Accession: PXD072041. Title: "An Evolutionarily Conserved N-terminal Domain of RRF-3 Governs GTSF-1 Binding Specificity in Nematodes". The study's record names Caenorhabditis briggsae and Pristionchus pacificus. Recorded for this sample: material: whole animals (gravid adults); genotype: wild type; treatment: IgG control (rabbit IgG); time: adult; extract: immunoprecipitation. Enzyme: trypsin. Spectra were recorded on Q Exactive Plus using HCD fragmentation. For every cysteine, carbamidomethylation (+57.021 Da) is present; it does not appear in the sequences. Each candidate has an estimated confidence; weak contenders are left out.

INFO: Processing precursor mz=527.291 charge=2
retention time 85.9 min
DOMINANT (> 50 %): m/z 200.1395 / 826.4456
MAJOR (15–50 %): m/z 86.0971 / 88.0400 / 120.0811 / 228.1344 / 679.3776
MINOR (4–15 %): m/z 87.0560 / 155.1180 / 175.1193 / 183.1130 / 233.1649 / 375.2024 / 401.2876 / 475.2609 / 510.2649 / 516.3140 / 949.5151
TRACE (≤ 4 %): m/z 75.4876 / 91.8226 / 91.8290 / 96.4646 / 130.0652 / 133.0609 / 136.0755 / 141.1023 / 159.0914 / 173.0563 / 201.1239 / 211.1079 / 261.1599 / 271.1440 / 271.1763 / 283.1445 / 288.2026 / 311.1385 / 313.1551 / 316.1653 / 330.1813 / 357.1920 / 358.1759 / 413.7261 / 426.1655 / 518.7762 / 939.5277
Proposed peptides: {"NLFYDIIR": "99%"}
PTMs: none
Chemical formula: C50H76N12O13
Monoisotopic mass: 1052.5655 Da
Explained intensity: 85%
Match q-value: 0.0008
Organism: Pristionchus pacificus
Order not fixed by the main ion series: none
Interpreted peaks: [(86.0971, "Imm-L/I"), (87.0560, "a1"), (88.0400, "Imm-D"), (120.0811, "Imm-F"), (136.0755, "Imm-Y"), (175.1193, "y1"), (200.1395, "a2"), (211.1079, "b2-NH3"), (228.1344, "b2"), (233.1649, "LF-CO internal"), (261.1599, "LF internal"), (271.1763, "y2-NH3"), (283.1445, "FY-CO internal"), (288.2026, "y2"), (311.1385, "FY internal"), (357.1920, "b3-H2O"), (358.1759, "b3-NH3"), (375.2024, "b3"), (401.2876, "y3"), (413.7261, "y6^2"), (426.1655, "FYD internal"), (516.3140, "y4"), (518.7762, "prec-NH3^2"), (679.3776, "y5"), (826.4456, "y6"), (939.5277, "y7")]